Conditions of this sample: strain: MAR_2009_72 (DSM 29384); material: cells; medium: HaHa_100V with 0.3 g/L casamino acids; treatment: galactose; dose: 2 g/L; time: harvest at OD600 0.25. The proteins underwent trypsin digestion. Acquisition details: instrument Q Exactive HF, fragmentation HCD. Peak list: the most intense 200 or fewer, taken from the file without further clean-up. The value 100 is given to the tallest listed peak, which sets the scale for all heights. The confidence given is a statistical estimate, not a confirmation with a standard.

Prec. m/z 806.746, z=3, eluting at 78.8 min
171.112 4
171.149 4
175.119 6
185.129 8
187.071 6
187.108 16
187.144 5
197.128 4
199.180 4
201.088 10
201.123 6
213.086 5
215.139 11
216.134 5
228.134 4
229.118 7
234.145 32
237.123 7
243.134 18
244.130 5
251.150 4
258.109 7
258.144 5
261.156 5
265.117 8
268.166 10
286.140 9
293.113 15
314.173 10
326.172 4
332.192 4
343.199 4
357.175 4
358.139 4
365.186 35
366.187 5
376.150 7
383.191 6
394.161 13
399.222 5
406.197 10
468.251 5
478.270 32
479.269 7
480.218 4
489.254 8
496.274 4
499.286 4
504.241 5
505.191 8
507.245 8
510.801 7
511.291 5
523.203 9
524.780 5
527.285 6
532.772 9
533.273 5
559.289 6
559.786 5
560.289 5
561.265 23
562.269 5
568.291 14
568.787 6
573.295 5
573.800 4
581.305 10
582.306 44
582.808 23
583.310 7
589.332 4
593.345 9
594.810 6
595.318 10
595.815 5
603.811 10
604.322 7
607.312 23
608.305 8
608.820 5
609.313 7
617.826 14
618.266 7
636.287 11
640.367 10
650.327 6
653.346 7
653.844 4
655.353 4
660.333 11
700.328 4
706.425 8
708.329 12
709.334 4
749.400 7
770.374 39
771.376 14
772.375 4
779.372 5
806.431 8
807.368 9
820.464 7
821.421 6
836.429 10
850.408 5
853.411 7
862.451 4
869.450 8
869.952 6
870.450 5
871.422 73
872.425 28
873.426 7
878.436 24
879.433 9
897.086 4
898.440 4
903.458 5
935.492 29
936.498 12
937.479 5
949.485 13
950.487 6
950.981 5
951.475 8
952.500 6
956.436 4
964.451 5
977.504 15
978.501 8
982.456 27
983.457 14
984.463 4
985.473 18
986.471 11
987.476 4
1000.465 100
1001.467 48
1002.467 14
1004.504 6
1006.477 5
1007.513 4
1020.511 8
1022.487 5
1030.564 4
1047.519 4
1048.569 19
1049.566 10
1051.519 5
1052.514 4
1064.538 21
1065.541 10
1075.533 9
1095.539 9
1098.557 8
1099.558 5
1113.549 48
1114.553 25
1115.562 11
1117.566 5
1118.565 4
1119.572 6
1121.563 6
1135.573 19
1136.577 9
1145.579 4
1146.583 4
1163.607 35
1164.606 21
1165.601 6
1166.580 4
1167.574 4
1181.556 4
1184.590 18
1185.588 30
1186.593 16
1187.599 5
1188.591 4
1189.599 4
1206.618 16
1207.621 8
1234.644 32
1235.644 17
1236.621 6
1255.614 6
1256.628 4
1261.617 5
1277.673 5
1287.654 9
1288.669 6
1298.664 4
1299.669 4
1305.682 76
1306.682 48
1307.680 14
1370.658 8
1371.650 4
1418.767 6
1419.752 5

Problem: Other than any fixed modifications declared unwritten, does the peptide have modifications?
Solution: No, nothing to report.

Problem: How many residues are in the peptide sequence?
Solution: 22 residues in total.

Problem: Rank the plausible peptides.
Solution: VSVGIHLNDLDAAIETYELMSK (confidence 99%)

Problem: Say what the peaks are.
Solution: 171.112 (internal-GI), 185.129 (internal-AI), 187.071 (internal-DA), 187.108 (b2), 201.123 (internal-DL-CO), 215.139 (internal-IE-CO), 216.134 (y2-H2O), 228.134 (internal-LN), 229.118 (internal-DL), 234.145 (y2), 237.123 (internal-TY-CO), 243.134 (internal-IE), 244.130 (internal-SVG), 251.150 (internal-IH), 258.109 (internal-DAA), 265.117 (internal-TY), 268.166 (b3-H2O), 293.113 (internal-YE), 314.173 (internal-AIE), 343.199 (b4), 365.186 (y3), 366.187 (y3+i), 376.150 (internal-ETY-H2O), 394.161 (internal-ETY), 406.197 (internal-YEL), 468.251 (b9(2+)), 478.270 (y4), 479.269 (y4+i), 480.218 (internal-HLND), 507.245 (internal-IETY), 523.203 (internal-ETYE), 582.306 (b11(2+)), 582.808 (b11(2+)+i), 583.310 (b11(2+)+2i), 593.345 (b6), 607.312 (y5), 608.820 (b12-H2O(2+)), 617.826 (b12(2+)), 653.346 (b13(2+)), 653.844 (b13(2+)+i), 706.425 (b7), 770.374 (y6), 771.376 (y6+i), 772.375 (y6+2i), 820.464 (b8), 853.411 (y7-H2O), 871.422 (y7), 872.425 (y7+i), 873.426 (y7+2i), 935.492 (b9), 936.498 (b9+i), 982.456 (y8-H2O), 983.457 (y8-H2O+i), 984.463 (y8-H2O+2i), 1000.465 (y8), 1001.467 (y8+i), 1002.467 (y8+2i), 1030.564 (b10-H2O), 1048.569 (b10), 1049.566 (b10+i), 1095.539 (y9-H2O), 1113.549 (y9), 1114.553 (y9+i), 1115.562 (y9+2i), 1163.607 (b11), 1164.606 (b11+i), 1165.601 (b11+2i), 1166.580 (y10-H2O), 1167.574 (y10-H2O+i), 1184.590 (y10), 1234.644 (b12), 1235.644 (b12+i), 1255.614 (y11), 1256.628 (y11+i), 1305.682 (b13), 1306.682 (b13+i), 1307.680 (b13+2i), 1370.658 (y12), 1371.650 (y12+i), 1418.767 (b14)